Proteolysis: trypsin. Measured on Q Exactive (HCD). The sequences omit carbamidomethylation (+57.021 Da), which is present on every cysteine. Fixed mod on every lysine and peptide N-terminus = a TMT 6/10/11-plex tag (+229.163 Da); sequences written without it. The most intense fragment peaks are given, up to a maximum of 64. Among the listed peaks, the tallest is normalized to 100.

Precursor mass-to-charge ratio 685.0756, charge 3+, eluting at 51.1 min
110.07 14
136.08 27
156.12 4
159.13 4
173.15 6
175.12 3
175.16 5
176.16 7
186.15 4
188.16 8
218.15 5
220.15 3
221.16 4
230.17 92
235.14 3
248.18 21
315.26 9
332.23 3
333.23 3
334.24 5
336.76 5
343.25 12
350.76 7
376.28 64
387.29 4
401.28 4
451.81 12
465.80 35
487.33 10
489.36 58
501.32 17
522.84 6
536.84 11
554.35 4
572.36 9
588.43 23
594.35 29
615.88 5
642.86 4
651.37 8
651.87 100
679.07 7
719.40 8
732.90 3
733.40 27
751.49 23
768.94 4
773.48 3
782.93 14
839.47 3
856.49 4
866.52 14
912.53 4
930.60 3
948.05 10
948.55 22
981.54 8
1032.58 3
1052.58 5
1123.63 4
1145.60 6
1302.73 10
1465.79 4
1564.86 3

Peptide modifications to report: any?
The answer is no.

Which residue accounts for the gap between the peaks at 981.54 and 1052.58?
The observed gap, 71.04, agrees with the residue mass of alanine (A), 71.04.

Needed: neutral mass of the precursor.
It is 2052.205 Da, since (m/z − 1.00728) × 3 gives that value.

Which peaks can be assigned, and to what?
b8++ 651.87; whole tag 230.17; y1+ 376.28; y2+ 489.36; b4++ 465.80; b7++ 594.35; immonium Y 136.08; b9++ 733.40; y3+ 588.43; y4+ 751.49; b5++ 501.32; b10++ 782.93; y5+ 866.52; b1+ 343.25; b6++ 536.84; b8+ 1302.73; a1+ 315.26; y6+ 981.54; b2++ 350.76; precursor-H2O+++ 679.07; y7+ 1052.58; b9+ 1465.79; y8+ 1123.63; b3++ 401.28; b8-H2O++ 642.86; b4+ 930.60; b11++ 839.47; b10+ 1564.86

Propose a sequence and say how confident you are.
LKTEAADDYVIK, 0.99